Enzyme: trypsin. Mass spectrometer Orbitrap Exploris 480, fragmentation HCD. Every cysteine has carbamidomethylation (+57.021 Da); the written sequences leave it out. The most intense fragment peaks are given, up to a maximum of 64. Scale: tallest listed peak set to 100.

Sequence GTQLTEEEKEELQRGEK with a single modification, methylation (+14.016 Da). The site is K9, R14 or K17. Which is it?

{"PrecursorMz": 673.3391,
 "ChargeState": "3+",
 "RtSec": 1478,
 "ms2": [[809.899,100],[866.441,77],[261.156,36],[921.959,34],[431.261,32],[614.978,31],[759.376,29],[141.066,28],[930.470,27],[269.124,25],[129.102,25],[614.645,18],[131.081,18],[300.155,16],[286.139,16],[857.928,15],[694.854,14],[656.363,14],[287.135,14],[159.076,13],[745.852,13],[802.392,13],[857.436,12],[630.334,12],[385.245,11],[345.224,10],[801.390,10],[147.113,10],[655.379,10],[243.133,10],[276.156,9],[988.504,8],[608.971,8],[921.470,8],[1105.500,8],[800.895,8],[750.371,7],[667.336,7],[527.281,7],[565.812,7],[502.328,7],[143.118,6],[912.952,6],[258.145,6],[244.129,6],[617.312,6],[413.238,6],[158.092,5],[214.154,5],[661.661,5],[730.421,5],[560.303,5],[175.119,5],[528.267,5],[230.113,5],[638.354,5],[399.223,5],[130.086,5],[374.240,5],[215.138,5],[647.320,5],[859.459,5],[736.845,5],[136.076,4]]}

The modification resides on K9; written in full, GTQLTEEEK[Methyl]EELQRGEK. y6+ at 730.421, y7+ at 859.459 and y8+ at 988.504 can be matched with the modification on K9, but not with it on R14. On the basis of y1+ at 147.113, y2+ at 276.156 and y8+ at 988.504, the site that fits is K9, not K17.

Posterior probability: 85%
Peak annotations: 809.899 y13++, 866.441 y14++, 921.959 y15-NH3++, 759.376 y12++, 141.066 b2-H2O+, 930.470 y15++, 269.124 b3-H2O+, 129.102 y1-H2O+, 131.081 a2+, 857.928 y14-NH3++, 694.854 y11++, 287.135 b3+, 159.076 b2+, 857.436 y14-H2O++, 630.334 y10++, 801.390 y13-NH3++, 147.113 y1+, 243.133 int EL, 276.156 y2+, 988.504 y8+, 921.470 y15-H2O++, 800.895 y13-H2O++, 750.371 y12-H2O++, 667.336 precursor-H2O+++, 565.812 y9++, 258.145 y2-H2O+, 730.421 y6+, 230.113 int TQ, 130.086 y1-NH3+, 215.138 int LT, 859.459 y7+